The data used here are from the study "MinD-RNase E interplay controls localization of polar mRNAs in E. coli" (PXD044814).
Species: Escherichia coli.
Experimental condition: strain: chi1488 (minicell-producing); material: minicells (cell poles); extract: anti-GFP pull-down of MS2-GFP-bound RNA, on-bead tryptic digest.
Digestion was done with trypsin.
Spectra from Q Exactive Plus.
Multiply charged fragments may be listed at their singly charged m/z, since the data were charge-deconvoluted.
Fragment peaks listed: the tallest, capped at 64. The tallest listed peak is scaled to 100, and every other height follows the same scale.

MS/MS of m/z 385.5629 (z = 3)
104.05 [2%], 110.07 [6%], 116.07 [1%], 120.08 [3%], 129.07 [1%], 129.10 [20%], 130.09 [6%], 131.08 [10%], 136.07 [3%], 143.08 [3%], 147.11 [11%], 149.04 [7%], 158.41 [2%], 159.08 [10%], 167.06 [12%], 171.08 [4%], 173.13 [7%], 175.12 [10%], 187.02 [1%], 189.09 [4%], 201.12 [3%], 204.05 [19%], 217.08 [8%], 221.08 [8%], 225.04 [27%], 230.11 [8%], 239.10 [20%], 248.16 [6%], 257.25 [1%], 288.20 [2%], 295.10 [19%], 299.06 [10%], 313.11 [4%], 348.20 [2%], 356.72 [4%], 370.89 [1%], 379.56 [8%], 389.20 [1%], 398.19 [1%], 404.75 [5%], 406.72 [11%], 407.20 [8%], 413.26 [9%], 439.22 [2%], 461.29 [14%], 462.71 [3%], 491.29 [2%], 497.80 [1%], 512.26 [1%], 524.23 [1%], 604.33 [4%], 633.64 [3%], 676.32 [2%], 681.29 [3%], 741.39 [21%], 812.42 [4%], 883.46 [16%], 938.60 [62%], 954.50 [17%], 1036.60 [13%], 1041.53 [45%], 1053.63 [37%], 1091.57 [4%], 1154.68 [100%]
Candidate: TDLIQRPRR
Conf.: 95%
Modifications: none
Monoisotopic mass: 1153.6680 Da
Precursor mass error: -1.0 ppm
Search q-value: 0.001
Species: Escherichia coli
Observed mass: 1153.667 Da
Residues whose order the peaks leave open: Q5-R8
Annotation:
- y1, 175.12
- a2, 189.09
- b2, 217.08
- y5-NH3++, 348.20
- y5++, 356.72
- precursor-H2O+++, 379.56
- y6-NH3++, 404.75
- y6++, 413.26
- y7-NH3++, 461.29
- y7, 938.60
- y8-NH3, 1036.60
- y8, 1053.63
- precursor, 1154.68